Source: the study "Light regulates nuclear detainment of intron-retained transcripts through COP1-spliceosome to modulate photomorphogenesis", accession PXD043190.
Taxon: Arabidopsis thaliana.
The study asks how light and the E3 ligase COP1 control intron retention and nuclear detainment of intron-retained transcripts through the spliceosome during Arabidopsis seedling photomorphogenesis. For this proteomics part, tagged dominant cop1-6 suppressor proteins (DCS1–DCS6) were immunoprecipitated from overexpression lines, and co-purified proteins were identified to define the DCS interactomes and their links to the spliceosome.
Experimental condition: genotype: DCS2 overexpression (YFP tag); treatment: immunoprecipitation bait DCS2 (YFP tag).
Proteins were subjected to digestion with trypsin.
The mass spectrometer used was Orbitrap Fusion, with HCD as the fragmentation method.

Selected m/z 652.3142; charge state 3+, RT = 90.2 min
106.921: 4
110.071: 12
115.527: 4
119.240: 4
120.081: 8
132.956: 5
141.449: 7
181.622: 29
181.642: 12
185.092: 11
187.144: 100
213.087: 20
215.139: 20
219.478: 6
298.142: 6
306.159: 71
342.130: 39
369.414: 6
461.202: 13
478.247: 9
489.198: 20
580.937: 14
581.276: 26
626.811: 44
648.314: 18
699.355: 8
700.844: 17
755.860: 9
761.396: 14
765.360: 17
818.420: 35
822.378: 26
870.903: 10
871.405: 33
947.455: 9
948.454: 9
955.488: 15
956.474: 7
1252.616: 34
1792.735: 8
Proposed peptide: TLPDEFPEAHGLINDMR
Reliability: very strong, 99%
Formula: C85H131N23O28S
Theoretical neutral mass: 1953.9255 Da
Residues whose order the peaks leave open: T1-L2, D4-F6, P7-A9, I13-D15, M16-R17
Peak identities:
106.921: 4 (n/a)
110.071: 12 (H immonium)
115.527: 4 (n/a)
119.240: 4 (n/a)
120.081: 8 (F immonium)
132.956: 5 (n/a)
141.449: 7 (n/a)
181.622: 29 (n/a)
181.642: 12 (n/a)
185.092: 11 (internal-PD-CO)
187.144: 100 (a2)
213.087: 20 (internal-PD)
215.139: 20 (b2)
219.478: 6 (n/a)
298.142: 6 (internal-PEA)
306.159: 71 (y2)
342.130: 39 (internal-PDE)
369.414: 6 (n/a)
461.202: 13 (n/a)
478.247: 9 (y8 2+)
489.198: 20 (internal-PDEF)
580.937: 14 (y15 3+)
581.276: 26 (y15 3+ 13C)
626.811: 44 (y11 2+)
648.314: 18 (y5)
699.355: 8 (n/a)
700.844: 17 (n/a)
755.860: 9 (y13-H2O 2+)
761.396: 14 (y6)
765.360: 17 (n/a)
818.420: 35 (y7)
822.378: 26 (y14 2+)
870.903: 10 (y15 2+)
871.405: 33 (n/a)
947.455: 9 (n/a)
948.454: 9 (n/a)
955.488: 15 (y8)
956.474: 7 (n/a)
1252.616: 34 (y11)
1792.735: 8 (n/a)